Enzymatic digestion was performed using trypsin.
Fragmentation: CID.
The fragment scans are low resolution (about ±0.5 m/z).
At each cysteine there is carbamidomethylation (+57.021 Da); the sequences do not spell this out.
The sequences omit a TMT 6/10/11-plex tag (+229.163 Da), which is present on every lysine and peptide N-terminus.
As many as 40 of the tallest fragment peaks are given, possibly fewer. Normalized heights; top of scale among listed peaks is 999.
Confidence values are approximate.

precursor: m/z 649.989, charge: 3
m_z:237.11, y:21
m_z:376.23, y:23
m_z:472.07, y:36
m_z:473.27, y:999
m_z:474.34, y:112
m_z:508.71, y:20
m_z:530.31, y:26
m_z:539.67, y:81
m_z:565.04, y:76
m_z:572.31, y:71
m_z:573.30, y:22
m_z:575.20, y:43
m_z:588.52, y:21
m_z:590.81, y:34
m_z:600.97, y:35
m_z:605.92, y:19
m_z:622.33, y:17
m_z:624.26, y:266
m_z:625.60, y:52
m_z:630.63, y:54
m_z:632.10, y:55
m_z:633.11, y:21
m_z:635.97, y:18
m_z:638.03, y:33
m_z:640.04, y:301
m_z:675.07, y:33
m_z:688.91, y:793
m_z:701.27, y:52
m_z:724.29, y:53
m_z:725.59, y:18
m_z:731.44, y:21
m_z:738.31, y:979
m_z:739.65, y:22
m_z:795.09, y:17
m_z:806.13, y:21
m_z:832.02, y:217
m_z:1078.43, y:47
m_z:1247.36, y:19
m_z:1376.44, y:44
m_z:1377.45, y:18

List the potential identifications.
LVDS[Phospho]DGS[Phospho]LAEVPK
Confidence in the match: confident
Alternatives: n/a

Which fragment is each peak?
* 473.27 = y2+
* 738.31 = b11++
* 688.91 = b10++
* 640.04 = b10-H3PO4++
* 624.26 = b9++
* 474.34 = y2+ 13C
* 539.67 = b8-H3PO4++
* 572.31 = y3+
* 724.29 = b4+
* 701.27 = y4+
* 1078.43 = b8-H3PO4+
* 1376.44 = b10+
* 575.20 = b9-H3PO4++
* 376.23 = y1+
* 573.30 = y3+ 13C
* 237.11 = y2++
* 1247.36 = b9+

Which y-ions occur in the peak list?
y1, y2, y3 and y4.

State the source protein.
Metalloreductase STEAP3 (Steap3, Q8CI59), residues 14 to 26.